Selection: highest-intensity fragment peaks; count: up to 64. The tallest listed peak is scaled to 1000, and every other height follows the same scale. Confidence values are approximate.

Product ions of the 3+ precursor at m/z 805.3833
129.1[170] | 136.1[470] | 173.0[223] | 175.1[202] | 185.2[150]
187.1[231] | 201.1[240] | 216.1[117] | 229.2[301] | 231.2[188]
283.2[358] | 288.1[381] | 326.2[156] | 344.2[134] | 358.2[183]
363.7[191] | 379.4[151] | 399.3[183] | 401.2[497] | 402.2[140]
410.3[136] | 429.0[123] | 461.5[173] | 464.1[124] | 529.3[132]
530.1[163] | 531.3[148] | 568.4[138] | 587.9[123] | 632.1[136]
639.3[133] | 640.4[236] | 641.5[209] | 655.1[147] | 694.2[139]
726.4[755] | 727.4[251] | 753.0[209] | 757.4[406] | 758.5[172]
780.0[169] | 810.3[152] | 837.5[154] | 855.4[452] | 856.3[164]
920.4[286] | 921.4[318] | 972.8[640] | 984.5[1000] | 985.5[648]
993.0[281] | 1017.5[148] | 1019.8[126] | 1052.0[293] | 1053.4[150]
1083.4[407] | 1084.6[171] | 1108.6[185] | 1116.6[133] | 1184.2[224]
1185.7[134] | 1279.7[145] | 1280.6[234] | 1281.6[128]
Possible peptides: {"(+42.01)-ADDGEQQQTTNTVEEPLDLIR": "99%"}
Elemental formula: C99H160N28O42
Theoretical neutral mass: 2413.1245 Da
Precursor mass error: +1.5 ppm
Share of listed intensity explained: 43%
Backbone bonds with an ion: 10 of 20
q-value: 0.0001
Precursor neutral mass: 2413.128 Da
Peak labels:
* 175.1 = y1
* 288.1 = y2
* 401.2 = y3
* 726.4 = y6
* 363.7 = y6++
* 855.4 = y7
* 984.5 = y8
* 1083.4 = y9
* 229.2 = b2
* 344.2 = b3
* 530.1 = b5
* 837.5 = y7-H2O
* 1280.6 = y11-H2O
* 201.1 = a2 or y3++
* 402.2 = y3 isotope
* 727.4 = y6 isotope
* 856.3 = y7 isotope
* 985.5 = y8 isotope
* 1084.6 = y9 isotope
* 1281.6 = y11-H2O isotope

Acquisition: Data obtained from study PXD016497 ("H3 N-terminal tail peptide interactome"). Sample source (organism): Xenopus laevis. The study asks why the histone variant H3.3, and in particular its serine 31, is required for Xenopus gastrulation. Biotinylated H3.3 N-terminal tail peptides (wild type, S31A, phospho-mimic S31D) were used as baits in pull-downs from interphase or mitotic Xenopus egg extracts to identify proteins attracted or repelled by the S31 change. Conditions of this sample: material: egg extract; extract: biotinylated H3.3 N-terminal tail peptide pull-down, streptavidin beads. Proteolysis: trypsin. The instrument in this experiment was Orbitrap Fusion; ions were fragmented by HCD. Fragments were measured at unit resolution, so match them within 0.5 m/z.